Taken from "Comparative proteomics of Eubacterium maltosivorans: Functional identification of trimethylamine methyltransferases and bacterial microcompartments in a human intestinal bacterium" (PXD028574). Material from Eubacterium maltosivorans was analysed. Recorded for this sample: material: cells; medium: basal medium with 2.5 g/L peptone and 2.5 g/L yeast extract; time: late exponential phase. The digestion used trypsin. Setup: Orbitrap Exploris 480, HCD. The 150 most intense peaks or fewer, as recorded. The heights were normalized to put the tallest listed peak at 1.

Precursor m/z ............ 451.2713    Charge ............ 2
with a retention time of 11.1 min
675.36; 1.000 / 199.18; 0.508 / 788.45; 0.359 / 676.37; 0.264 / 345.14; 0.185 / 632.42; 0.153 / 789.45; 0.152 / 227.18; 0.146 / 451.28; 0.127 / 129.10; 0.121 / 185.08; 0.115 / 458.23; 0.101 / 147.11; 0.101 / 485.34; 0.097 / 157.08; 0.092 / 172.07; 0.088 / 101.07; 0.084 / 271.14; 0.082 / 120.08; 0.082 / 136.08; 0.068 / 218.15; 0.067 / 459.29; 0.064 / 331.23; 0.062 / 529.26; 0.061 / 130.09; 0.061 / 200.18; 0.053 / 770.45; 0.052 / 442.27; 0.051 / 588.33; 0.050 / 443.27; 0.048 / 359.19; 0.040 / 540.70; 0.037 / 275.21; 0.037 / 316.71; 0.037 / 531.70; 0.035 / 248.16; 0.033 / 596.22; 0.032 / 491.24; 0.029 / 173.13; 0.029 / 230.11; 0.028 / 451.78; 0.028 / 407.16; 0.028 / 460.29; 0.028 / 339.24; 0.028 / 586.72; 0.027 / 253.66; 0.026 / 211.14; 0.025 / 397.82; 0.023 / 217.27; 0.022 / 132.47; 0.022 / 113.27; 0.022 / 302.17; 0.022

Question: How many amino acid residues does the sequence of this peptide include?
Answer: Residues: 8.

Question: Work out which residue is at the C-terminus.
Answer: K (lysine).

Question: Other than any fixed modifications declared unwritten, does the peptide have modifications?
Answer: Negative.

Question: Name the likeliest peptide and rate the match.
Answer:
1. ILSEQIAK, confident, 99%

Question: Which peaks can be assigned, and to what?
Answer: immonium Q = 101.07, y1-H2O = 129.10, y1-NH3 = 130.09, y1 = 147.11, a2 = 199.18, a2 isotope = 200.18, y2 = 218.15, b2 = 227.18, y3 = 331.23, int SEQ = 345.14, parent-H2O++ = 442.27, int LSEQ = 458.23, y4 = 459.29, y4 isotope = 460.29, y5 = 588.33, y6 = 675.36, y6 isotope = 676.37, y7-H2O = 770.45, y7 = 788.45, y7 isotope = 789.45

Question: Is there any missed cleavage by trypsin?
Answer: Zero missed sites.